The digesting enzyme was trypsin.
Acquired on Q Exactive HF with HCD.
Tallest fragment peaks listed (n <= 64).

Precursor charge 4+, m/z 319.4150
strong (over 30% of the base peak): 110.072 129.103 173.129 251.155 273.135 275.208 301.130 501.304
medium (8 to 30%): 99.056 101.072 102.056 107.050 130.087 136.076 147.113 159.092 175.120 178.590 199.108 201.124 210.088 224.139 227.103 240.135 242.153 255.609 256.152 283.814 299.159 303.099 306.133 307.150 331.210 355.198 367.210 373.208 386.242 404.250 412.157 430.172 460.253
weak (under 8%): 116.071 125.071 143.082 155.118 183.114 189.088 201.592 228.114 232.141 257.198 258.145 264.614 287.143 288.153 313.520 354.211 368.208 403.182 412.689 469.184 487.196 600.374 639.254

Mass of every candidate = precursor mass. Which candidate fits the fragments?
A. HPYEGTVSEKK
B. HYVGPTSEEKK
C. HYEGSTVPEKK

Choose C, HYEGSTVPEKK. b and y ions matched to peaks: 3 for A, 4 for B and 9 for C.

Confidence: 99%
Peak annotations: {"immonium E": 102.056, "immonium H": 110.072, "y(1)-H2O": 129.103, "y(1)-NH3": 130.087, "immonium Y": 136.076, "y(1)": 147.113, "internal-TV-CO": 173.129, "internal-TV-H2O": 183.114, "internal-ST": 189.088, "internal-PE-CO": 199.108, "internal-TV": 201.124, "internal-PE": 227.103, "internal-EK-H2O": 240.135, "y(4)-H2O(2+)": 242.153, "y(4)(2+)": 251.155, "y(2)-H2O": 257.198, "internal-EK": 258.145, "a(2)": 273.135, "y(2)": 275.208, "internal-STV": 288.153, "b(2)": 301.130, "internal-PEK": 355.198, "y(3)-H2O": 386.242, "y(3)": 404.250, "b(3)": 430.172, "b(4)-H2O": 469.184, "b(4)": 487.196, "y(4)": 501.304, "y(5)": 600.374}